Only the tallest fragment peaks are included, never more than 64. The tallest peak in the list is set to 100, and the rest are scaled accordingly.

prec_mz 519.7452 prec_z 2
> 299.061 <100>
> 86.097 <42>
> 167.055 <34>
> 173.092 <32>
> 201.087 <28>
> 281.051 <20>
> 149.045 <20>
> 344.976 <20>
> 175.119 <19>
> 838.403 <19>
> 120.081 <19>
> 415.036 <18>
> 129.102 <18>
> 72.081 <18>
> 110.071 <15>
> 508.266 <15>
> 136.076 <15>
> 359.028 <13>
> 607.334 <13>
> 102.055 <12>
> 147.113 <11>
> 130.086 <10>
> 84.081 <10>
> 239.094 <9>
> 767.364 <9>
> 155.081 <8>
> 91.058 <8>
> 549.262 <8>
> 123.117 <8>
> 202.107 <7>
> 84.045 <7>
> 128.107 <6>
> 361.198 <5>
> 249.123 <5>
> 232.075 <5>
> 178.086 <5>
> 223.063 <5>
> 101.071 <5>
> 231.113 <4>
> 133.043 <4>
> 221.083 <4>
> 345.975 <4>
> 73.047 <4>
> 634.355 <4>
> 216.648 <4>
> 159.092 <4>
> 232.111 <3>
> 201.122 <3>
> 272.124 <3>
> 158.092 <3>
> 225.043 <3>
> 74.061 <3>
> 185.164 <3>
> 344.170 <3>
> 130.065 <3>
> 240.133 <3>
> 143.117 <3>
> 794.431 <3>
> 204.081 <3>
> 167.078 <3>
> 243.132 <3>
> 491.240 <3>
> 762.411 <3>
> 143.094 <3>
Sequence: AEAC(cam)VFWR (high)
Modified residues: carbamidomethylation on C4 | Chemical formula: C47H67N13O12S | Explained intensity: 31% | Taxon: Mus musculus | Measured neutral mass: 1037.476 Da
Assignments: 72.08 -> immonium V, 84.05 -> immonium E-H2O, 102.06 -> immonium E, 120.08 -> immonium F, 133.04 -> immonium C(cam), 158.09 -> y_1-NH3, 159.09 -> immonium W, 173.09 -> a_2, 175.12 -> y_1, 201.09 -> b_2, 272.12 -> b_3, 344.17 -> y_2-NH3, 361.20 -> y_2, 491.24 -> y_3-NH3, 508.27 -> y_3, 607.33 -> y_4, 767.36 -> y_5, 838.40 -> y_6

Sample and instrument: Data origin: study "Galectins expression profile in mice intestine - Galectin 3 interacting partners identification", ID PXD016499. Sample: Mus musculus. Protein cleavage by trypsin. Which fragmentation method? HCD.